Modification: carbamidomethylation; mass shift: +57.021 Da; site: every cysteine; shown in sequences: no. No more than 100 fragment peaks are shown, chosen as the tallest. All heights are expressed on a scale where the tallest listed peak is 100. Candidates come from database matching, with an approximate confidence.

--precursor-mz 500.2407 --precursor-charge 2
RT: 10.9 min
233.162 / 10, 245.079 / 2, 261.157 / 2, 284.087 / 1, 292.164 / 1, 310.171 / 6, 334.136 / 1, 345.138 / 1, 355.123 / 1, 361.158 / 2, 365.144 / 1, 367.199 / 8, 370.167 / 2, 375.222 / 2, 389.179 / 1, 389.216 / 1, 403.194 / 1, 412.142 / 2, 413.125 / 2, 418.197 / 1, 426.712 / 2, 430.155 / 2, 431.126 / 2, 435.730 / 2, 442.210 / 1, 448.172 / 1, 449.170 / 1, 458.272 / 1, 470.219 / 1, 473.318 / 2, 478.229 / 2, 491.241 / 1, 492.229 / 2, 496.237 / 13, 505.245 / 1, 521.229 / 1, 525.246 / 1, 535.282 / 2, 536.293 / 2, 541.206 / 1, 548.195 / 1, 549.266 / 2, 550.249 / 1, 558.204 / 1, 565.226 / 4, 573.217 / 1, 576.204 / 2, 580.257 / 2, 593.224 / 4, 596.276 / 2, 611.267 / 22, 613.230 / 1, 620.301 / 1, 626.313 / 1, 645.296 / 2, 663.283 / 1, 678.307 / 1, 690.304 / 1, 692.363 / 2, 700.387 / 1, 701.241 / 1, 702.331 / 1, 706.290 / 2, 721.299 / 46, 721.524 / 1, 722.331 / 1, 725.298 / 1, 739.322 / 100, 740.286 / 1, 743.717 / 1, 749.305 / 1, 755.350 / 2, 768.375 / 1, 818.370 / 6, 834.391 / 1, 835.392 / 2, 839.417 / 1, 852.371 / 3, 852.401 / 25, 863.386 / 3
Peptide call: FLQDEGYK (very high, 99%)
Modified residues: none | Elemental formula: C46H66N10O15 | Calculated monoisotopic mass: 998.4709 Da | Neutral mass: 998.467 Da
Ion assignments:
mz,ion
310.171,y2
367.199,y3
496.237,y4
611.267,y5
739.322,y6
370.167,y6 2+
852.401,y7
426.712,y7 2+
261.157,b2
389.216,b3
690.304,b6
292.164,y2-H2O
478.229,y4-H2O
721.299,y6-H2O
361.158,y6-H2O 2+
834.391,y7-H2O
835.392,y7-NH3
418.197,y7-NH3 2+
233.162,a2
491.241,precursor-H2O 2+
430.155,internal QDEG

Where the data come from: The origin of the sample is Saccharomyces cerevisiae. The sample: strain: BY4741; material: isolated vacuoles; genotype: vps35 deletion; time: stationary phase. Proteins were subjected to digestion with trypsin. The experiment used timsTOF Pro as its mass spectrometer.